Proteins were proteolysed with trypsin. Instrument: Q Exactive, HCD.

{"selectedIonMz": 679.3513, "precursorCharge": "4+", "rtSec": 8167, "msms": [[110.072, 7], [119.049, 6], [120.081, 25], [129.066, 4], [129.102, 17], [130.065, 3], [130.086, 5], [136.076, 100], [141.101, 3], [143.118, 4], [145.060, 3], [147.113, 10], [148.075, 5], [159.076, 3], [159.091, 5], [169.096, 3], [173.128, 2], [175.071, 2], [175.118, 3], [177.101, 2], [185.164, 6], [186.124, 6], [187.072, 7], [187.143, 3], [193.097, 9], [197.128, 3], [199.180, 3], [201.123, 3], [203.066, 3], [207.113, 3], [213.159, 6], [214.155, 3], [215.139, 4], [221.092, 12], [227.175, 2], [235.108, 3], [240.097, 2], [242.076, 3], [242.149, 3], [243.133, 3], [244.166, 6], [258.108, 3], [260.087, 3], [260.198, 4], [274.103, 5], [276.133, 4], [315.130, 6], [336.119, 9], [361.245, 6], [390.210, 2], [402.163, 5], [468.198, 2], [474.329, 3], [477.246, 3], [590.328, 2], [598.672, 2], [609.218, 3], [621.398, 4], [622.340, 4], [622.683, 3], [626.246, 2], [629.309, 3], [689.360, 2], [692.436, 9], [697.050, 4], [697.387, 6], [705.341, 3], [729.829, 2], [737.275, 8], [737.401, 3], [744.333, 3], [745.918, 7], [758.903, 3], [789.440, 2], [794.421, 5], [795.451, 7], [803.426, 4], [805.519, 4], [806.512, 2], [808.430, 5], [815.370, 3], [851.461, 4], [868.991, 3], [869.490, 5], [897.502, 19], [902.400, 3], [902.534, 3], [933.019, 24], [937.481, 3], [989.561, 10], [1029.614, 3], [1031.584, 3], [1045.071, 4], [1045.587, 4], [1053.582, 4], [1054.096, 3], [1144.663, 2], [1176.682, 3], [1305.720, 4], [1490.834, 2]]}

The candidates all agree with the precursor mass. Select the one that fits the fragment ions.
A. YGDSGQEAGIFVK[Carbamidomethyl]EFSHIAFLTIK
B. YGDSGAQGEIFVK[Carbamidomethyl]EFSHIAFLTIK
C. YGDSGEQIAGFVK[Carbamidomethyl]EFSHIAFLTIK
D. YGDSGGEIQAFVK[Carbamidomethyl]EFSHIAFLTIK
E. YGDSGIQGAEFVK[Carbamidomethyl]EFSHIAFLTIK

It's C: YGDSGEQIAGFVK[Carbamidomethyl]EFSHIAFLTIK. For the b and y ions, the match counts are 20 for A, 17 for B, 25 for C, 17 for D and 18 for E.

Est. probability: 90%
Explained peaks: imm H at 110.072, imm F at 120.081, internal AG at 129.066, y1-18 at 129.102, y1-17 at 130.086, imm Y at 136.076, internal SG at 145.060, y1 at 147.113, internal GE-28 at 159.076, internal DS-28 at 175.071, internal GE at 187.072, internal LT-28 at 187.143, a2 at 193.097, internal LT-18 at 197.128, internal DS at 203.066, internal FS-28 at 207.113, internal QI-28 at 214.155, internal LT at 215.139, b2 at 221.092, internal FS at 235.108, internal EQ-18 at 240.097, internal GDS-18 at 242.076, internal QI at 242.149, internal EQ at 258.108, internal GDS at 260.087, y2 at 260.198, internal SGE at 274.103, internal AGF at 276.133, internal GEQ at 315.130, b3 at 336.119, y3 at 361.245, internal SGEQ at 402.163, y4 at 474.329, y15(3+) at 598.672, b6 at 609.218, y5 at 621.398, y16(3+) at 622.340, y6 at 692.436, b13(2+) at 705.341, b7 at 737.275, y12-17(2+) at 737.401, y12(2+) at 745.918, y13(2+) at 795.451, y7 at 805.519, y14(2+) at 868.991, y14(2+) iso1 at 869.490, y15(2+) at 897.502, y16(2+) at 933.019, y17(2+) at 989.561, y9 at 1029.614, y18-17(2+) at 1045.071, y18(2+) at 1053.582, y10 at 1176.682, y11 at 1305.720, y12 at 1490.834